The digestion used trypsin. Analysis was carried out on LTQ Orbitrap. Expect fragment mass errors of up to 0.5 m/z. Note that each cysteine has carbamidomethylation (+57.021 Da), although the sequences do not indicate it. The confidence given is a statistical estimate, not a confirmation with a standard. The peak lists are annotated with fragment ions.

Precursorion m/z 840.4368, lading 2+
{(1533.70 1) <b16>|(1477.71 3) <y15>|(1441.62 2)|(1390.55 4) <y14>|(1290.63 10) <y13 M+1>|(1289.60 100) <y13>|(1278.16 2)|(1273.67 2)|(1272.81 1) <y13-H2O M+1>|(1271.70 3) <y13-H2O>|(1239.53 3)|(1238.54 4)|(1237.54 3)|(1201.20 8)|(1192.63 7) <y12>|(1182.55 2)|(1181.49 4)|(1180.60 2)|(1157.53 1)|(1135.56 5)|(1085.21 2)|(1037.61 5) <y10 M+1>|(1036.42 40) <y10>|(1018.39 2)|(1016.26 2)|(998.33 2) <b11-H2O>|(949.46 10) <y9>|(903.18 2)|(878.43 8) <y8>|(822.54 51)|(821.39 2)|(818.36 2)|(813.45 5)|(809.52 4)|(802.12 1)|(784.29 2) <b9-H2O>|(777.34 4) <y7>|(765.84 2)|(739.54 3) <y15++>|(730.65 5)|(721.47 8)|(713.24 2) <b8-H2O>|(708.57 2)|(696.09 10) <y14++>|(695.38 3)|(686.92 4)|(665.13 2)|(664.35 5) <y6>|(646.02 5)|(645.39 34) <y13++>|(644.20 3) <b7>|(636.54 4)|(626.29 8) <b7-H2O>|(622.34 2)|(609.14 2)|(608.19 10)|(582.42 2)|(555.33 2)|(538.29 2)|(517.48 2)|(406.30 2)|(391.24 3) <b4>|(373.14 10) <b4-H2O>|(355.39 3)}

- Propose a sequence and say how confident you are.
  MASTPGVSATLFDALAK [firm, 99%]

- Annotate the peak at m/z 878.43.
  The ion y8 accounts for m/z 878.43: the last 8 residues (TLFDALAK), charge 1+.